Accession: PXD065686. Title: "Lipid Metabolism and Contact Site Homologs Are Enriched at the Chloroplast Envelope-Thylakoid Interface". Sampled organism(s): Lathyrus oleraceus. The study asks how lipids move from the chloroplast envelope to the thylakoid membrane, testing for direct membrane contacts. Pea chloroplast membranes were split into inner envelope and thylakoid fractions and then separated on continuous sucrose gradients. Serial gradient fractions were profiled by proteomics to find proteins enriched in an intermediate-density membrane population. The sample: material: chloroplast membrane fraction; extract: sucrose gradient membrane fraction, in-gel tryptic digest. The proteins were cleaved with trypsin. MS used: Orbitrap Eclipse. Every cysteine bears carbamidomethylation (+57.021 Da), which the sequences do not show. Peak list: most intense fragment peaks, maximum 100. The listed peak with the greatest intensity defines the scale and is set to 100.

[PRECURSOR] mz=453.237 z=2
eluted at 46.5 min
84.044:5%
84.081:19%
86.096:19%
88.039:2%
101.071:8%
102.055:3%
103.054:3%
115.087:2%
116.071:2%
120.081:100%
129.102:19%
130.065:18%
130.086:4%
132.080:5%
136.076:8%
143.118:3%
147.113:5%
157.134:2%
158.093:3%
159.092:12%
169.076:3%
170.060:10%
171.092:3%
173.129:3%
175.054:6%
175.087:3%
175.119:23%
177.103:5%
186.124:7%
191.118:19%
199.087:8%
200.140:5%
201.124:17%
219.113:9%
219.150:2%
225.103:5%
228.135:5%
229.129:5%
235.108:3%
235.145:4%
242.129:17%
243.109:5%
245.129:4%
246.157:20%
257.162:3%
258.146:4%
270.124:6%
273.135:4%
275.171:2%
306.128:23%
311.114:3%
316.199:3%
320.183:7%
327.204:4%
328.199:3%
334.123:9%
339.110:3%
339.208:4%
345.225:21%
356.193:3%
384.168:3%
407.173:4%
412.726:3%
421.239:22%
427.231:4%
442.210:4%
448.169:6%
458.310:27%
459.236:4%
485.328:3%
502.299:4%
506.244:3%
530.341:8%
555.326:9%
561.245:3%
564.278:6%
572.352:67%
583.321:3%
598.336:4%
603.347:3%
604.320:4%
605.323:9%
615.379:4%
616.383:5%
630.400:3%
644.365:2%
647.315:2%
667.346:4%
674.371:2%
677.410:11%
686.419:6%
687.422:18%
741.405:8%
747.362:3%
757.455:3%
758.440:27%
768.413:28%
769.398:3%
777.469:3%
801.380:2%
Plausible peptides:
* M[+15.9949]WNLVAR	0.99
Mods: oxidation on M1; Calculated monoisotopic mass: 904.4589 Da; Explained intensity: 37%; Residues whose order the peaks leave open: none
What each peak is:
immonium L/I: 86.10
y_1-NH3+: 158.09
immonium W: 159.09
y_1+: 175.12
y_2-NH3+: 229.13
y_2+: 246.16
b_2-CH4SO+: 270.12
a_2+: 306.13
internal NLV: 327.20
y_3-NH3+: 328.20
b_2+: 334.12
y_3+: 345.23
b_3-CH4SO+: 384.17
precursor-CH4SO++: 421.24
b_3+: 448.17
y_4+: 458.31
y_5-NH3+: 555.33
b_4+: 561.25
y_5+: 572.35
y_6-NH3+: 741.41
y_6+: 758.44